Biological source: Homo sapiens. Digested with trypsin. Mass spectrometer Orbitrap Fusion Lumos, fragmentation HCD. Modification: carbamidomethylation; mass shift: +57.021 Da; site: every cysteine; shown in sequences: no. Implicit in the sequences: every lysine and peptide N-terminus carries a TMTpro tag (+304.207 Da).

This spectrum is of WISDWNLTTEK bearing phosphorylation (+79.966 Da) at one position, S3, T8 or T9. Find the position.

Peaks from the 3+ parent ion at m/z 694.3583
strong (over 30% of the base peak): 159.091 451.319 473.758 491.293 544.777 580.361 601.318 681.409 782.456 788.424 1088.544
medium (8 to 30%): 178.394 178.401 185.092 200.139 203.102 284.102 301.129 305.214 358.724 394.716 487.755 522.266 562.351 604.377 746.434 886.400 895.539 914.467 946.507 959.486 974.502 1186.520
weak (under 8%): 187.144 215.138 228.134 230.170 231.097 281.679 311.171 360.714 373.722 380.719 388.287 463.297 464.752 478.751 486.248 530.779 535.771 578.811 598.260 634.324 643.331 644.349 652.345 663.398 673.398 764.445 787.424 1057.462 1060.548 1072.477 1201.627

ion(s): y4 at 782.456, y5 at 895.539 and b6 at 1186.520 | fits: S3 | does not fit: T8. What is seen for y3 at 681.409, y4 at 782.456 and b6 at 1186.520 fits S3 and does not fit T9. Modification site S3, peptide WIS(+79.97)DWNLTTEK.

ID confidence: 0.99
Peak assignments: b4-98 at 788.424 | y3 at 681.409 | y1 at 451.319 | y4 at 782.456 | y2 at 580.361 | imm W at 159.091 | b6-98 at 1088.544 | b1 at 491.293 | b5-98 at 974.502 | b6 at 1186.520 | b2 at 604.377 | y5 at 895.539 | b4 at 886.400 | TT-18 internal at 185.092 | whole tag at 305.214 | y2-18 at 562.351 | NL-28 internal at 200.139 | WN internal at 301.129 | TT internal at 203.102 | b3-98 at 673.398 | b7-98 at 1201.627 | y4-18 at 764.445 | a1 at 463.297 | NL internal at 228.134 | y3-18 at 663.398 | b5 at 1072.477 | TE internal at 231.097 | y2-18^2+ at 281.679 | LT internal at 215.138 | LT-28 internal at 187.144